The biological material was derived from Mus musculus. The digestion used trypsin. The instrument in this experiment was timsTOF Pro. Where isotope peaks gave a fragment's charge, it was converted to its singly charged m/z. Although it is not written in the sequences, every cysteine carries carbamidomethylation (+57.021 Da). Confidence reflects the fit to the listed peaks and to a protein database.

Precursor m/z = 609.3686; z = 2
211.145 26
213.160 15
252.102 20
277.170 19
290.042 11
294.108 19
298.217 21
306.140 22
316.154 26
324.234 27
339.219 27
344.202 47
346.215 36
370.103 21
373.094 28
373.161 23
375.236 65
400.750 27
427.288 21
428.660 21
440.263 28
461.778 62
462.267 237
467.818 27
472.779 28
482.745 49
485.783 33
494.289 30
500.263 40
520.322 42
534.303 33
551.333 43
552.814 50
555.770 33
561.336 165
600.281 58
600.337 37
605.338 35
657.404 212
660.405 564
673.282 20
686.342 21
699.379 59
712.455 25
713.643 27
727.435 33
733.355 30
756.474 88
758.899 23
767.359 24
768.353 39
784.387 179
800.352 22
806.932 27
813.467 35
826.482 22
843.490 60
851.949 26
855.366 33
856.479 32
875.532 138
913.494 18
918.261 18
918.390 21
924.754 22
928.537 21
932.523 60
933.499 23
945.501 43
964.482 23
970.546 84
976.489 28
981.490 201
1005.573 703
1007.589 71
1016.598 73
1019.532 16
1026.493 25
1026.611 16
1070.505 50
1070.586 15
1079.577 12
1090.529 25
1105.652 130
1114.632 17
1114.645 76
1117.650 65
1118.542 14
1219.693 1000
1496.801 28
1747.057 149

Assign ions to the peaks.
213.16 b2+; 344.20 b3+; 375.24 y3+; 462.27 y4+; 494.29 y8-H2O++; 561.34 y5+; 657.40 b5+; 660.41 y6+; 756.47 b6+; 826.48 b7-NH3+; 843.49 b7+; 1005.57 y8+

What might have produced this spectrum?
LVMK[hydroxyisobutyryl]VVSVTR
Match confidence: probable

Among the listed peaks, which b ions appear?
b2, b3, b5, b6 and b7.

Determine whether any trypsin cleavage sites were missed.
None.

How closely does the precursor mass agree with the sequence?
Calc. m/z 609.3679, error +1.1 ppm.

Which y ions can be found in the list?
y3, y4, y5, y6 and y8.